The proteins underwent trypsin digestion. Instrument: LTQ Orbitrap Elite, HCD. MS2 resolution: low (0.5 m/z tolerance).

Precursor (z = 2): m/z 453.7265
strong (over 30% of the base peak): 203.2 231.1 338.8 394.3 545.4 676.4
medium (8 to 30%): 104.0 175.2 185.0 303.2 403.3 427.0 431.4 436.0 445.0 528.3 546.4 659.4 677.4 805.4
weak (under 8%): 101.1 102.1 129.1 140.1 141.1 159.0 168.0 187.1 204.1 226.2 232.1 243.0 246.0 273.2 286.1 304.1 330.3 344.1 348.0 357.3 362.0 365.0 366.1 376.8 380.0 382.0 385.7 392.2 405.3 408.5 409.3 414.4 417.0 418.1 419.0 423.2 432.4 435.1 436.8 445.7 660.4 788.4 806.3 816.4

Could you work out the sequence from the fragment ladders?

At charge 2+, a precursor m/z of 453.7265 gives a neutral mass of 905.438 Da.

From the C-terminus, the y series, with water plus one proton (19.018) as its origin:
y1 175.2: +156.2 = R
y2 303.2: +128.0 = K/Q
y3 431.4: +128.2 = K/Q
y4 545.4: +114.0 = N
y5 676.4: +131.0 = M
y6 805.4: +129.0 = E
Last y -> MH+ (whole peptide): 101.0 = T

Peptide: TEMNKQR | calculated mass: 905.439 Da. The ladders do not distinguish K from Q.

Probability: 99%
Fragment ions: 104.0 = imm M; 175.2 = y1; 203.2 = a2; 231.1 = b2; 273.2 = y4(2+); 303.2 = y2; 338.8 = y5(2+); 344.1 = b3-H2O; 394.3 = y6-H2O(2+); 403.3 = y6(2+); 414.4 = y3-NH3; 431.4 = y3; 432.4 = y3+i; 445.0 = precursor-H2O(2+); 528.3 = y4-NH3; 545.4 = y4; 546.4 = y4+i; 659.4 = y5-NH3; 660.4 = y5-NH3+i; 676.4 = y5; 677.4 = y5+i; 788.4 = y6-NH3; 805.4 = y6; 806.3 = y6+i